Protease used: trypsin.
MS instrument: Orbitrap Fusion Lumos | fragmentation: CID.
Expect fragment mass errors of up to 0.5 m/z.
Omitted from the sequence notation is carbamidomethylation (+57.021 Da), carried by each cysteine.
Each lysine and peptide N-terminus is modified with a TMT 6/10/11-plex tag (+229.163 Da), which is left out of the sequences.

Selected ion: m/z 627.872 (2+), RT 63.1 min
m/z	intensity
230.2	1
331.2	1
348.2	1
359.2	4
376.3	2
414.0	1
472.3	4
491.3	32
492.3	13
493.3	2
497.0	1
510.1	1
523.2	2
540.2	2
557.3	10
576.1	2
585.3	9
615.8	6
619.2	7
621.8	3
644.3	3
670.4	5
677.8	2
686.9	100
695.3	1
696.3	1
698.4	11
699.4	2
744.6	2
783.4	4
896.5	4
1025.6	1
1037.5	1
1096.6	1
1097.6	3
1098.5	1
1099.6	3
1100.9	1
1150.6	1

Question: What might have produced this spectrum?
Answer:
1. ELLLPGNNR (99%)

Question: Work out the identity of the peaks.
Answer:
ion	m/z
b4	698.4
a3 or y5	557.3
b3	585.3
y6	670.4
b2	472.3
y8	896.5
y7	783.4
b1	359.2
y5-NH3	540.2
b4 iso1	699.4
a1	331.2

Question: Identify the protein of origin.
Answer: Intercellular adhesion molecule 1 (ICAM1, P05362), residues 68 to 76.

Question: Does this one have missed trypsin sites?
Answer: Zero missed sites.

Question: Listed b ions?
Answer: b1, b2, b3 and b4.

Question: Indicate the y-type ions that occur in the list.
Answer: y6, y7 and y8.